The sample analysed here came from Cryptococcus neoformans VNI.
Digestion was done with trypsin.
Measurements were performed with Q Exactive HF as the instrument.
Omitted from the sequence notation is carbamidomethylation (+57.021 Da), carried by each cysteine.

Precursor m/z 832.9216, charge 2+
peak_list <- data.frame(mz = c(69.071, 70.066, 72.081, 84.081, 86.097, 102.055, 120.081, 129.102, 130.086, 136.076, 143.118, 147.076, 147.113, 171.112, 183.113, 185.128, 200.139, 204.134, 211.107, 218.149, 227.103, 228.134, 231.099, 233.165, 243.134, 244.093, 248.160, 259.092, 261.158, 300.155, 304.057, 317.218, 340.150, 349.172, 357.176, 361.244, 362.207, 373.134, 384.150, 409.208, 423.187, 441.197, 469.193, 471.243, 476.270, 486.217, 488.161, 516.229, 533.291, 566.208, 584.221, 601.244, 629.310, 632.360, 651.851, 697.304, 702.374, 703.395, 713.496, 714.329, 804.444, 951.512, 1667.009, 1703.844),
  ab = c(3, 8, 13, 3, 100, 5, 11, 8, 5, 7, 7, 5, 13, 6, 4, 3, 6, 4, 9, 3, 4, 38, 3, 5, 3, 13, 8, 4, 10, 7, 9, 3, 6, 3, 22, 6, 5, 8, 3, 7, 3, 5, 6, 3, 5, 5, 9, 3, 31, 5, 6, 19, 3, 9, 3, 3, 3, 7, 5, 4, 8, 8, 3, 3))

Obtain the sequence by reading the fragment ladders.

The precursor is at m/z 832.9216, its charge is 2+, and its neutral mass is 1663.829 Da.

The y ladder begins at 19.018 (water plus a proton) and is read from the C-terminus:
y1 147.113: +128.095 = K
y2 248.160: +101.047 = T
y3 361.244: +113.084 = L/I
y4 476.270: +115.026 = D
y5 533.291: +57.021 = G
y6 632.360: +99.069 = V
y7 703.395: +71.035 = A
y8 804.444: +101.049 = T
y9 951.512: +147.068 = F
From the final y ion to the full peptide (MH+): 713.32 = a gap, not read here

Starting from a proton (1.007), the b series reads from the N-terminus:
b2 228.134: +227.127 = a mass that would fit A + R, or L/I + N, or Q + V
b3 357.176: +129.042 = E
b4 486.217: +129.041 = E
b5 601.244: +115.027 = D
b6 714.329: +113.085 = L/I

What the steps support is [gap 227.127]EEDLFTAVGDLTK; they leave the rest open. Mass does not tell L from I, so L stands for either.

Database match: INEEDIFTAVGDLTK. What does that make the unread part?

Gap 227.127 -> IN (227.127)
The peptide's calculated mass is 1663.830 Da.

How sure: 0.99
Interpreted peaks: {"86.097": "imm. L/I", "228.134": "b2", "533.291": "y5", "357.176": "b3", "601.244": "b5", "244.093": "internal NE", "72.081": "imm. V", "147.113": "y1", "120.081": "imm. F", "261.158": "internal IF", "632.360": "y6", "211.107": "b2-NH3", "488.161": "internal NEED", "248.160": "y2", "951.512": "y9", "373.134": "internal NEE", "804.444": "y8", "129.102": "y1-H2O", "703.395": "y7", "143.118": "internal AV-CO", "340.150": "b3-NH3", "200.139": "a2", "584.221": "b5-NH3", "361.244": "y3", "469.193": "b4-NH3", "171.112": "internal AV", "233.165": "internal IF-CO", "486.217": "b4", "362.207": "internal IFT", "102.055": "imm. E", "130.086": "y1-NH3", "476.270": "y4", "259.092": "internal EE", "714.329": "b6", "697.304": "b6-NH3", "84.081": "imm. K-NH3", "231.099": "internal EE-CO"}